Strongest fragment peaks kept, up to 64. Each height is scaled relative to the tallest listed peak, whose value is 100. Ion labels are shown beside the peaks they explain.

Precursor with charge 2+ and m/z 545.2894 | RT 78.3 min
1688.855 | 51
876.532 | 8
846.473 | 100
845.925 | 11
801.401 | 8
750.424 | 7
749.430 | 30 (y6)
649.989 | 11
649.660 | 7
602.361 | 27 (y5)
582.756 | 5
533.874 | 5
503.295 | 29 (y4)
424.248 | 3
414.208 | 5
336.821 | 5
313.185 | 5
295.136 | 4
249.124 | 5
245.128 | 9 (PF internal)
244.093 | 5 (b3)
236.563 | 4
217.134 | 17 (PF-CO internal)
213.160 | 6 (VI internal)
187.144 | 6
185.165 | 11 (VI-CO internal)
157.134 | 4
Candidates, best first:
  GDAPFVINTR (prob. 90%)
Formula: C48H76N14O15; Share of listed intensity explained: 35%; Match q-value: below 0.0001; Measured neutral mass: 1088.564 Da; Order not fixed by the main ion series: G1-A3, I7-R10

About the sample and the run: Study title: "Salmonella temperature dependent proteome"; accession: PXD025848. Organism(s): Salmonella enterica subsp. enterica serovar Typhimurium str. 14028S. Sample details: strain: 14028s (NCTC 12023); genotype: wild type; material: whole cell lysate; treatment: growth temperature 20 °C; medium: LB medium. Peptides were produced with trypsin as the protease. Measurements were performed with Q Exactive as the instrument.